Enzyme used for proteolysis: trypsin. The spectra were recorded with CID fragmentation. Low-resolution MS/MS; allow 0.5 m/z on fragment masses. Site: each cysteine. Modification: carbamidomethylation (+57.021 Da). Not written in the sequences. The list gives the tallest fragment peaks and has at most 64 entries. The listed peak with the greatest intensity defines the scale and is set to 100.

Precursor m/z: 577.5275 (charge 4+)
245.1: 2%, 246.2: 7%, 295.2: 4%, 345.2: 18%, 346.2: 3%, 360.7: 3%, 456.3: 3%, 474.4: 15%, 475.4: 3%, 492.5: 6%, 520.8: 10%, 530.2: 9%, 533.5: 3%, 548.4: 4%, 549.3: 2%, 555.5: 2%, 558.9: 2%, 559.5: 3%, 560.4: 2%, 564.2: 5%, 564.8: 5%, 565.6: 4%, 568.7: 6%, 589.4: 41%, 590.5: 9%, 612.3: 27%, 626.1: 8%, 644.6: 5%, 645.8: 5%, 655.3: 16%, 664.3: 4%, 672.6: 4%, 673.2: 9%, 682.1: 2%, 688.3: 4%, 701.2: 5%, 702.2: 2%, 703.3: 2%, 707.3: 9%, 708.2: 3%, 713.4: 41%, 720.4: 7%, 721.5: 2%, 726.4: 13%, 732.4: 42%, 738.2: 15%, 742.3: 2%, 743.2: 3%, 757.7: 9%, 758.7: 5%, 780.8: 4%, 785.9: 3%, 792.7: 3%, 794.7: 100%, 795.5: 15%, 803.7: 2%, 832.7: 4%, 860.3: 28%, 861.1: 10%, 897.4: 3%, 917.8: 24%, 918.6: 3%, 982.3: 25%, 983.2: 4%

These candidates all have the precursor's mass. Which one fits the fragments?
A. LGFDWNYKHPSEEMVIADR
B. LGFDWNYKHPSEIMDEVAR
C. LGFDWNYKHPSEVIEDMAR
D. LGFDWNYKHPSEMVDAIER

Answer: B

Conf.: 99%
Marked peaks: 246.2 = y2, 295.2 = y5(2+), 345.2 = y3, 360.7 = y6(2+), 456.3 = y4-H2O, 474.4 = y4, 475.4 = y4 M+1, 530.2 = b13(3+), 589.4 = y5, 590.5 = y5 M+1, 612.3 = b15(3+), 655.3 = b16(3+), 673.2 = b11(2+), 703.3 = y6-NH3, 713.4 = y17(3+), 720.4 = y6, 721.5 = y6 M+1, 732.4 = y18(3+), 738.2 = b12(2+), 794.7 = b13(2+), 860.3 = b14(2+), 917.8 = b15(2+), 982.3 = b16(2+)